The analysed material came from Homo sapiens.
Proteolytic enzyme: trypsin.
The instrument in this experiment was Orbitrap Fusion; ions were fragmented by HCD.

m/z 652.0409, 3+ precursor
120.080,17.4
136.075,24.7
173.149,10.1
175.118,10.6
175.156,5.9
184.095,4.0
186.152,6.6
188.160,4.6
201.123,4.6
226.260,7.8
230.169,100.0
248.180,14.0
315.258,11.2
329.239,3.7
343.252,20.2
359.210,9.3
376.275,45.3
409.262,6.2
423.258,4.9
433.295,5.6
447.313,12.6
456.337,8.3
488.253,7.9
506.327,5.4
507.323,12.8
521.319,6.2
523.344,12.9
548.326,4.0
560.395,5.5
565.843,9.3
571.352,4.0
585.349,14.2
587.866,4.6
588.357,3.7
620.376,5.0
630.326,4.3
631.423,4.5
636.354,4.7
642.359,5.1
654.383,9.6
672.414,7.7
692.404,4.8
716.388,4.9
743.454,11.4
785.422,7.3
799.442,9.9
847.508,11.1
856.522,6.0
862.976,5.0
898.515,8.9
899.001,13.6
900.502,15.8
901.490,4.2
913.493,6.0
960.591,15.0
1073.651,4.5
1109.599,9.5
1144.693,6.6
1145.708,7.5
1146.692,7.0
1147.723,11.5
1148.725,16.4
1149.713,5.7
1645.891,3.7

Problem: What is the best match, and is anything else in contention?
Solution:
- (+229.16)-EEK(+229.16)PVQMMFK(+229.16) - confident, 99%

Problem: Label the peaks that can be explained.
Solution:
ion	m/z
immonium F	120.080
tag ion	230.169
b1	359.210
y1	376.275
b3^2	423.258
b2	488.253
b5^2	521.319
y2	523.344
b6^2	585.349
b7-NH3^2	642.359
y3	654.383
b8^2	716.388
y4	785.422
y7	1109.599

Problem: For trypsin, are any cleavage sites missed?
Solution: No missed cleavages.

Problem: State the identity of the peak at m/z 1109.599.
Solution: m/z 1109.599 is identified as y7, representing the last 7 residues (PVQMMFK), charge 1+.

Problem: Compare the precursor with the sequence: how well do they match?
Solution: The theoretical value, m/z 652.0418, yields a relative error of -1.4 ppm.

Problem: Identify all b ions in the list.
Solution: b1, b2, b3, b5, b6 and b8.